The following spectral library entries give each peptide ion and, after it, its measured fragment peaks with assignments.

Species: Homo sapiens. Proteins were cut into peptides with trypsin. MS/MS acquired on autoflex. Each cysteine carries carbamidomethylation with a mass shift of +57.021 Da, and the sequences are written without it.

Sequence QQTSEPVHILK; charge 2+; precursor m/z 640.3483
pk 218.15 16
pk 254.11 10
pk 257.12 20 "b2+"
pk 277.15 8
pk 290.20 7
pk 313.15 9
pk 348.18 11
pk 354.11 7
pk 369.16 10
pk 378.20 11
pk 382.17 9
pk 407.16 11
pk 410.17 19
pk 411.16 10
pk 412.17 9
pk 415.18 10
pk 420.14 8
pk 425.18 14
pk 437.21 16
pk 443.16 11
pk 445.21 13 "b4+"
pk 447.27 24
pk 482.22 8
pk 484.73 17
pk 489.22 13
pk 501.75 17 "b9-H2O++"
pk 502.25 41 "b9-NH3++"
pk 510.33 24 "y4+"
pk 512.28 18
pk 514.26 8
pk 523.24 11
pk 528.27 10
pk 530.24 12
pk 540.23 10
pk 557.25 12
pk 558.29 21 "b10-H2O++"
pk 583.28 12
pk 584.78 12
pk 585.30 11
pk 588.76 12
pk 609.42 11 "y5+"
pk 610.81 13
pk 611.41 8
pk 614.32 14
pk 622.84 44
pk 631.32 8
pk 631.35 82 "precursor-H2O++"
pk 631.85 88 "precursor-NH3++"
pk 632.36 13
pk 638.33 8
pk 652.32 10
pk 653.32 14
pk 691.39 8
pk 706.46 100 "y6+"
pk 708.47 10
pk 735.33 9
pk 738.41 11
pk 752.36 18 "b7-H2O+"
pk 752.40 14
pk 764.39 11
pk 769.41 9
pk 771.42 11
pk 777.43 10
pk 777.44 8
pk 828.39 9
pk 836.52 9
pk 843.41 11
pk 856.39 9
pk 861.43 8
pk 865.42 11
pk 866.45 10
pk 867.44 8
pk 872.38 19
pk 873.37 9
pk 877.44 19
pk 878.46 8
pk 879.43 10 "a8+"
pk 879.49 13
pk 890.40 19 "b8-NH3+"
pk 892.45 10
pk 907.44 12 "b8+"
pk 922.51 9
pk 922.52 15
pk 922.54 10 "y8+"
pk 969.44 7
pk 1002.49 9 "b9-H2O+"
pk 1003.52 13
pk 1020.51 9 "b9+"
pk 1021.40 12
pk 1021.50 8
pk 1023.59 20 "y9+"
pk 1024.59 41
pk 1025.56 9
pk 1025.60 11
pk 1026.49 9
pk 1026.86 8
pk 1078.52 10
pk 1104.55 12
pk 1138.56 8
pk 1151.55 12
Posterior probability: 0.99

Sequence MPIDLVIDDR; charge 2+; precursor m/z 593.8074
pk 207.11 7
pk 208.11 14
pk 232.09 9
pk 242.11 7
pk 251.10 9
pk 260.20 7
pk 278.11 7
pk 289.13 8
pk 290.14 8 "y2+"
pk 296.23 9
pk 302.09 8
pk 326.16 12
pk 330.13 7
pk 333.08 11
pk 336.15 7
pk 352.15 8
pk 354.12 8
pk 356.11 7
pk 357.17 9
pk 364.15 34
pk 387.21 7
pk 387.72 7
pk 418.26 8
pk 435.21 8
pk 439.25 9 "internal-PIDL"
pk 455.22 11
pk 460.28 8
pk 468.21 7
pk 479.72 7
pk 504.22 7
pk 506.27 7
pk 518.26 28 "y4+"
pk 519.25 8
pk 521.25 21
pk 522.25 32
pk 528.29 41 "y9++"
pk 530.29 8
pk 531.24 10
pk 533.30 12
pk 538.27 37
pk 545.25 7
pk 548.28 8
pk 552.23 12
pk 554.78 7
pk 563.77 27
pk 569.80 9
pk 570.29 13 "b5+"
pk 575.78 7
pk 575.79 13
pk 584.30 18
pk 584.34 12
pk 585.31 9
pk 586.30 10
pk 607.30 8
pk 612.85 8
pk 616.31 9
pk 617.32 48 "y5+"
pk 617.34 9
pk 621.32 9
pk 628.34 7
pk 634.33 26
pk 635.33 36
pk 636.33 44
pk 662.34 10
pk 670.41 9
pk 674.33 7
pk 680.24 9
pk 701.43 12
pk 718.34 11
pk 730.40 45 "y6+"
pk 731.42 9
pk 734.38 7
pk 734.41 12
pk 747.37 9
pk 749.36 15
pk 751.43 7
pk 773.43 18
pk 821.41 45
pk 822.41 61
pk 831.46 22
pk 845.44 100 "y7+"
pk 850.41 10
pk 850.42 7
pk 875.48 11
pk 894.47 7
pk 914.47 15
pk 926.51 7
pk 943.55 10
pk 944.54 14
pk 944.57 7
pk 945.35 8
pk 945.52 9
pk 950.47 32
pk 951.46 74
pk 952.45 24
pk 952.48 13
pk 958.52 48 "y8+"
pk 978.47 18
pk 1055.57 33 "y9+"
pk 1075.53 21
Posterior probability: 0.99

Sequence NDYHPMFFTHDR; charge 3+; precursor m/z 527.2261
pk 270.15 17
pk 284.10 20
pk 289.08 26
pk 295.14 24
pk 309.14 21
pk 320.66 16
pk 339.20 24
pk 375.13 14 "b3-H2O+"
pk 398.13 19
pk 400.18 25
pk 403.17 17
pk 410.18 25 "y3-NH3+"
pk 412.20 20
pk 416.16 15
pk 426.14 27
pk 427.20 94 "y3+"
pk 468.16 19
pk 471.16 25
pk 478.87 28
pk 479.77 22
pk 484.22 26
pk 485.18 23
pk 485.20 16
pk 487.60 25
pk 492.55 22
pk 493.49 13
pk 495.22 16
pk 504.26 17
pk 508.23 18
pk 516.74 25 "y8-H2O++"
pk 518.21 19 "b8-NH3++"
pk 529.26 20
pk 531.20 16
pk 556.78 18
pk 561.22 22
pk 572.24 13
pk 577.26 18
pk 592.24 17
pk 594.26 13
pk 594.28 17 "y9++"
pk 601.27 21
pk 610.22 21 "b5-NH3+"
pk 615.24 13
pk 621.27 14
pk 631.76 13
pk 641.22 14
pk 643.29 17
pk 649.29 15
pk 654.22 13
pk 659.28 16
pk 667.29 21 "y10-NH3++"
pk 675.32 100 "y5+"
pk 677.32 15
pk 677.34 15
pk 679.32 13
pk 680.80 16
pk 681.31 16
pk 682.27 15
pk 685.23 16
pk 691.31 16
pk 697.35 18
pk 700.25 29
pk 708.33 13
pk 712.28 13
pk 733.82 15
pk 734.81 15
pk 735.84 22
pk 736.36 31
pk 738.31 13
pk 739.32 20
pk 752.32 14
pk 755.35 18
pk 757.34 26
pk 761.45 22
pk 790.34 17 "precursor++"
pk 792.36 13
pk 796.36 13
pk 810.34 15
pk 816.37 17
pk 822.39 71 "y6+"
pk 826.41 27
pk 841.89 15
pk 846.31 14
pk 850.31 14
pk 860.34 14
pk 865.88 19
pk 877.37 14
pk 877.41 13
pk 878.37 18
pk 888.32 14 "b7-NH3+"
pk 946.38 14
pk 953.42 23 "y7+"
pk 960.47 21
pk 980.41 17
pk 1039.42 16
pk 1050.46 16
pk 1050.48 83 "y8+"
pk 1052.42 13 "b8+"
pk 1052.51 18
pk 1216.60 21
Posterior probability: 0.99

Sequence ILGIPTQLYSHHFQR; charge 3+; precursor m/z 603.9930
pk 199.18 7 "a2+"
pk 209.13 4
pk 227.17 4 "b2+"
pk 240.13 4
pk 249.13 7
pk 284.20 21 "b3+"
pk 303.17 9
pk 309.15 7
pk 327.16 6 "internal-PTQ"
pk 345.14 4
pk 369.28 14
pk 390.18 3
pk 399.15 3
pk 399.17 9
pk 412.25 5
pk 412.26 5
pk 418.22 5
pk 426.21 6
pk 440.25 3 "internal-IPTQ"
pk 451.24 6
pk 455.69 4
pk 466.74 11
pk 467.26 4
pk 471.58 4
pk 472.24 5
pk 509.26 6
pk 517.26 4
pk 534.95 4
pk 538.21 4
pk 540.78 3
pk 543.28 6
pk 544.28 6 "y8++"
pk 554.77 4
pk 563.24 5
pk 566.77 18
pk 570.21 4
pk 583.35 4
pk 583.58 3
pk 587.30 8 "y4+"
pk 589.28 4
pk 590.30 4
pk 600.30 4
pk 605.73 3
pk 605.80 4
pk 607.78 3
pk 608.30 8 "y9++"
pk 620.37 4
pk 622.32 4
pk 628.27 4
pk 631.34 4
pk 640.31 21
pk 640.82 4
pk 650.31 4 "y10-NH3++"
pk 655.29 3
pk 658.82 15 "y10++"
pk 663.82 3
pk 664.81 4
pk 669.29 3
pk 681.36 4
pk 689.35 4
pk 691.83 4
pk 697.36 3
pk 698.35 7 "y11-H2O++"
pk 698.84 16 "y11-NH3++"
pk 706.42 7 "b7-NH3+"
pk 707.35 100 "y11++"
pk 708.38 3
pk 724.36 10 "y5+"
pk 730.40 9
pk 731.86 9
pk 735.23 4
pk 738.34 4
pk 740.36 4
pk 740.87 10
pk 743.37 3
pk 783.89 3 "y13-NH3++"
pk 792.39 9
pk 792.41 23 "y13++"
pk 792.91 31 "y13++ isotope"
pk 794.94 5
pk 811.40 15 "y6+"
pk 812.39 7
pk 812.41 8
pk 827.40 7
pk 835.43 10
pk 848.45 4
pk 848.95 12 "y14++"
pk 849.85 4
pk 881.37 3
pk 932.48 11
pk 933.40 4
pk 939.41 4
pk 974.46 27 "y7+"
pk 975.44 4
pk 976.47 3
pk 1082.53 4
pk 1087.54 20 "y8+"
pk 1113.54 3
pk 1316.64 6 "y10+"
pk 1413.68 4 "y11+"
Posterior probability: 0.99

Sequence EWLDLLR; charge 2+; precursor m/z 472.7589
pk 228.91 2
pk 243.12 9
pk 253.14 7
pk 270.12 6
pk 288.13 1 "a2+"
pk 288.20 3 "y2+"
pk 289.20 4
pk 298.12 4 "b2-H2O+"
pk 300.17 11 "internal-WL"
pk 401.28 59 "y3+"
pk 411.27 1
pk 456.30 3
pk 498.29 5 "y4-H2O+"
pk 499.28 6 "y4-NH3+"
pk 513.69 3
pk 515.88 4
pk 516.31 26 "y4+"
pk 516.78 2
pk 518.62 4
pk 526.30 11
pk 593.31 2
pk 601.34 5
pk 611.37 5
pk 612.38 3
pk 629.34 4
pk 629.40 100 "y5+"
pk 630.34 7
pk 659.33 8
pk 667.38 6
pk 741.32 6
pk 815.46 9 "y6+"
pk 816.48 6
pk 817.48 7
pk 818.01 2
pk 826.46 2
Posterior probability: 0.99